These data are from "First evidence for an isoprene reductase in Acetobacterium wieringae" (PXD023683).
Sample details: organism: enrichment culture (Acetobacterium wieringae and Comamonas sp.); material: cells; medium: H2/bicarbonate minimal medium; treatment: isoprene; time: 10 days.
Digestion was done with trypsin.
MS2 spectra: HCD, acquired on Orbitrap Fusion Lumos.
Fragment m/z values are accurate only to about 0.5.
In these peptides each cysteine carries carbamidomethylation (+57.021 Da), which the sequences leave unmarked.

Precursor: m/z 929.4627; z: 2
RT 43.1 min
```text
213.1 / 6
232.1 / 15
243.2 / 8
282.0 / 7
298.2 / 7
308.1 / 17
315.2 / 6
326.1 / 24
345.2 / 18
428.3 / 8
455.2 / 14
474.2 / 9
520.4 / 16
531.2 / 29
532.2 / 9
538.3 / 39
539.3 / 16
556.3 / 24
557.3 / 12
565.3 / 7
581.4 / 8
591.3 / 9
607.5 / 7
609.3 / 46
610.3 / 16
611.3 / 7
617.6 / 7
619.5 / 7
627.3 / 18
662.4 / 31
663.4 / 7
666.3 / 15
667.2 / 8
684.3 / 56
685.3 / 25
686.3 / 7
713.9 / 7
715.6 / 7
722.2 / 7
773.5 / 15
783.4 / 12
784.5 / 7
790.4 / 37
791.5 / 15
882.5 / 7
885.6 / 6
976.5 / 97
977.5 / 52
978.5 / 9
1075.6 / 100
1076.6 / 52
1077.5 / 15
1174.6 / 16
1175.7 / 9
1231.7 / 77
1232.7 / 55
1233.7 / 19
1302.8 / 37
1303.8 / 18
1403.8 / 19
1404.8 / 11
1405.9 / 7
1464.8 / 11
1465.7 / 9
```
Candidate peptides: {"(-17.03)-QTLETAGVVWQMGELGR": "99%"}
Elemental formula: C81H128N22O26S
Error: +0.9 ppm
Explained intensity: 81%
Observed mass: 1856.911 Da
Stretches of unproven order: Q1-T2, G16-R17
Explained peaks: 1075.6 [y9], 976.5 [y8], 1231.7 [y11], 684.3 [b7], 1232.7 [y11 isotope], 977.5 [y8 isotope], 1076.6 [y9 isotope], 609.3 [b6-H2O], 538.3 [b5-H2O or y9++], 790.4 [y7], 1302.8 [y12], 662.4 [y6], 531.2 [y5], 685.3 [b7 isotope], 326.1 [b3], 556.3 [b5], 1403.8 [y13], 1303.8 [y12 isotope], 345.2 [y3], 627.3 [b6], 308.1 [b3-H2O], 1174.6 [y10], 666.3 [b7-H2O], 791.5 [y7 isotope], 232.1 [y2], 773.5 [y7-NH3], 455.2 [b4], 783.4 [b8], 1404.8 [y13 isotope], 1175.7 [y10 isotope], 532.2 [y5 isotope], 474.2 [y4], 298.2 [a3], 607.5 [y11-H2O++], 663.4 [y6 isotope], 784.5 [b8 isotope], 882.5 [b9], 213.1 [b2]